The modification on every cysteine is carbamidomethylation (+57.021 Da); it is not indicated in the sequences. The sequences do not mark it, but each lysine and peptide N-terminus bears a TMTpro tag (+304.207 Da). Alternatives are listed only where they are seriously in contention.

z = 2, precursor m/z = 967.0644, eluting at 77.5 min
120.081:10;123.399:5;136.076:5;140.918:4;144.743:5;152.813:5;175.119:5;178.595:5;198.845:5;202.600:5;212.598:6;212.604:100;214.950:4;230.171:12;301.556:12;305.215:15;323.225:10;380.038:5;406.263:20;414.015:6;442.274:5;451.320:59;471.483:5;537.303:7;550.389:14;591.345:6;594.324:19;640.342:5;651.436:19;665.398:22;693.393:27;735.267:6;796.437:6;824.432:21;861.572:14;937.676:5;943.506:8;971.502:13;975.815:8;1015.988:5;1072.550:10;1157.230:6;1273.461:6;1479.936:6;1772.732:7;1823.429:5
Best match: TMGVMFTPLTVK, probability 99%
Modifications: only the fixed ones
Theoretical neutral mass: 1932.1074 Da
Explained intensity: 51%
Order taken from the database: P8-L9
Identified fragments: imm. F 120.081, tag ion 305.215, b1 406.263, y1 451.320, b2 537.303, y2 550.389, b3 594.324, y3 651.436, a4 665.398, b4 693.393, a5 796.437, b5 824.432, y5 861.572, a6 943.506, b6 971.502, b7 1072.550

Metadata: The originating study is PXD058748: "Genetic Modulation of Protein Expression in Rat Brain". The sample was taken from Rattus norvegicus. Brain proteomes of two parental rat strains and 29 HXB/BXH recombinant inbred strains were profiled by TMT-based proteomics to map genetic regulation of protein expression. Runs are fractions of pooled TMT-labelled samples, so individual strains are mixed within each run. Sample conditions: material: whole brain. The protease used was trypsin. Setup: Orbitrap Fusion, HCD.